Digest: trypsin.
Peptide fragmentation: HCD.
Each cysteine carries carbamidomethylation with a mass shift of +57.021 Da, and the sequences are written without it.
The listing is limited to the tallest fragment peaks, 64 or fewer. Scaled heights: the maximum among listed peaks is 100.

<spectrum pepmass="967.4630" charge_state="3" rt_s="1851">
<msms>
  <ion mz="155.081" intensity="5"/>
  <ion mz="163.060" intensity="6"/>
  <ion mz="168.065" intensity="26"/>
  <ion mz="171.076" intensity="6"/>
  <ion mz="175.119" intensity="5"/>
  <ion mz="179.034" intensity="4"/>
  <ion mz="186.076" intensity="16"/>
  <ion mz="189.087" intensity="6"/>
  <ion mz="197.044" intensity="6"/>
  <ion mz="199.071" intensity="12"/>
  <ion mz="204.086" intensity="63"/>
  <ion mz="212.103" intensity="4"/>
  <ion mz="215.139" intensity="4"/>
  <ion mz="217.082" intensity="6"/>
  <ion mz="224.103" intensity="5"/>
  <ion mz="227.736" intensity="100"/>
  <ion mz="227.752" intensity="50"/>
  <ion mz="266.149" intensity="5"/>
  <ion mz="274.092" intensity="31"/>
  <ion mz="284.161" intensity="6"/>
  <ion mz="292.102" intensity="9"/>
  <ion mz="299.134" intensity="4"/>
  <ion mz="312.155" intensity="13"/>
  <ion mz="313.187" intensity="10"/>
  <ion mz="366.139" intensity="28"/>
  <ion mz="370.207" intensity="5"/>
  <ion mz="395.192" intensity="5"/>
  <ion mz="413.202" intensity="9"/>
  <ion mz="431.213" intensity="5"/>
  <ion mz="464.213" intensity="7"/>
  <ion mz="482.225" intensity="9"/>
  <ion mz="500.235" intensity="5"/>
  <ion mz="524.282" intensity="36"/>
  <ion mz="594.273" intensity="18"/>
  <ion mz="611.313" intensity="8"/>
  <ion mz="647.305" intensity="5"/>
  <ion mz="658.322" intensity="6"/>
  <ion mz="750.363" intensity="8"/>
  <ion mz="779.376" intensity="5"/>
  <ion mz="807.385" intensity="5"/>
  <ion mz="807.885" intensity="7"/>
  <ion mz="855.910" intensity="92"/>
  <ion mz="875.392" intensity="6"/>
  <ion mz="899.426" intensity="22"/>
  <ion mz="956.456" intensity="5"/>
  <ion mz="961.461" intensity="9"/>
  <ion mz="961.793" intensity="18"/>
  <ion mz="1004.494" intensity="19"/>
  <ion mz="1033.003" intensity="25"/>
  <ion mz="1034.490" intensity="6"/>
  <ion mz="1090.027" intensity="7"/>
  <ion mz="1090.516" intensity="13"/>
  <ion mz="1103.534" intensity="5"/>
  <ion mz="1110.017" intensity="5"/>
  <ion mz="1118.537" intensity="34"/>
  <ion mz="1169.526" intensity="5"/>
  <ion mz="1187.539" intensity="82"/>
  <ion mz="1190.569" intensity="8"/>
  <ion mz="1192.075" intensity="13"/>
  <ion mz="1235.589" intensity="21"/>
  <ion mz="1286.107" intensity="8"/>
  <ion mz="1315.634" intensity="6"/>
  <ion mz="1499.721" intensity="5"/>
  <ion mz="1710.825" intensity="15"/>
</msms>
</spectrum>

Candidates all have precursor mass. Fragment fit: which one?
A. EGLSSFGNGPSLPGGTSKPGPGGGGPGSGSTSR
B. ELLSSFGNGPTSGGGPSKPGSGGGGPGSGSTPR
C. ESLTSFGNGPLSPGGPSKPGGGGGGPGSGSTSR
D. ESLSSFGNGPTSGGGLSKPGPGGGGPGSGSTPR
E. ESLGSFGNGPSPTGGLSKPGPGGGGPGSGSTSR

Answer: C

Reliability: confident
Matched peaks:
- 175.12: y1
- 1187.54: y15
- 1315.63: y16
- 658.32: y16^2
- 1499.72: y18
- 750.36: y18^2
- 807.39: y20^2
- 1710.83: y21
- 855.91: y21^2
- 899.43: y22^2
- 1004.49: y24^2
- 1033.00: y25^2
- 1090.03: y26^2
- 1118.54: y27^2
- 1192.08: y28^2
- 1235.59: y29^2
- 1286.11: y30^2
- 217.08: b2
- 431.21: b4
- 1103.53: b11
- 1190.57: b12
- 1169.53: y15-H2O
- 1110.02: y27-NH3^2
- 199.07: b2-H2O
- 312.16: b3-H2O
- 413.20: b4-H2O
- 500.24: b5-H2O
- 647.31: b6-H2O
- 875.39: b9-H2O
- 189.09: a2
- 961.46: p-H2O^3
- 961.79: p-NH3^3
- 155.08: int GP
- 212.10: int PGG
- 215.14: int LT
- 299.13: int SPGG
- 313.19: int PSK
- 370.21: int GPSK
- 524.28: int PGGPSK
- 807.89: y20^2 13C